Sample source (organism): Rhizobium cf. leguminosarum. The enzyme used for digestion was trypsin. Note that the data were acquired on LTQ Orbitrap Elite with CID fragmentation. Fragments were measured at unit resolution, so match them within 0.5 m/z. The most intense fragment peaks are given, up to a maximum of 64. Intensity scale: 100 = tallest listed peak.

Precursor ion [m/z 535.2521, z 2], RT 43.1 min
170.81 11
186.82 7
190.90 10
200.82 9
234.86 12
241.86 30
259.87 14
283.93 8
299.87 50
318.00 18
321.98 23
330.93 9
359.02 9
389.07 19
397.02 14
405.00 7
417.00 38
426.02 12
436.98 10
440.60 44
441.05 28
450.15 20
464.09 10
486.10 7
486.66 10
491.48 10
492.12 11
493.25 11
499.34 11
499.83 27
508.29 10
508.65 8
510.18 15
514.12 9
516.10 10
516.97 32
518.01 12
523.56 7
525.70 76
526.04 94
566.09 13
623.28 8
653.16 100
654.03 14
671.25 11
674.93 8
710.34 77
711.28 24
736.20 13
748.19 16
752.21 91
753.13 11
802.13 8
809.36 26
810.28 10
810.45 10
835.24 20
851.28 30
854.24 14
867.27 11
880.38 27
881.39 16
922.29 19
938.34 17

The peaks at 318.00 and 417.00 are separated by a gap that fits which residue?
Gap 99.00: valine (V), residue mass 99.07.

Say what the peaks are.
321.98 (y2 +FR) | 436.98 (y3 +D) | 566.09 (y4 +E) | 653.16 (y5 +S) | 752.21 (y6 +V) | 851.28 (y7 +V) | 938.34 (y8 +S) | 318.00 (b3 +MSV) | 417.00 (b4 +V) | 748.19 (b7 +SED) | 486.10 (b5-H2O) | 190.90 (a2) | 867.27 (a8) | 526.04 (p-H2O++) | 654.03 (y5 iso1) | 753.13 (y6 iso1)

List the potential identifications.
MSVVSEDFR 99%

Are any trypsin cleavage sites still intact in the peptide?
It has none.